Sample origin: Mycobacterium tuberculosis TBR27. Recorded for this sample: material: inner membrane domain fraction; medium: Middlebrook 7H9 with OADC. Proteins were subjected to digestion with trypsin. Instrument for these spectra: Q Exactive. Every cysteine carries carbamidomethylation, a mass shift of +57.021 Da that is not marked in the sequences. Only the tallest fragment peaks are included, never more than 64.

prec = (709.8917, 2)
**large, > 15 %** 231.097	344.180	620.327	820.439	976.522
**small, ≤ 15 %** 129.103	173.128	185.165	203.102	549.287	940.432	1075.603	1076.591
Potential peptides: {"TELVGVTVAGHAHK": "90%"}
Calculated monoisotopic mass: 1417.7678 Da; Error: +0.8 ppm; Matched intensity: 94%; Cleavages seen: 6 of 13; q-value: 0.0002; From protein: Large ribosomal subunit protein bL32 (rpmF, P9WH99); Position in protein: 25-38; Species: Mycobacterium tuberculosis; Neutral mass: 1417.769 Da; Order taken from the database: T1-E2, G5-V6, T7-V8, G10-K14
Annotated peaks:
- 129.103: y1-H2O
- 203.102: a2
- 231.097: b2
- 344.180: b3
- 549.287: y5
- 620.327: y6
- 820.439: y8
- 976.522: y10
- 1075.603: y11
- 1076.591: y11 iso1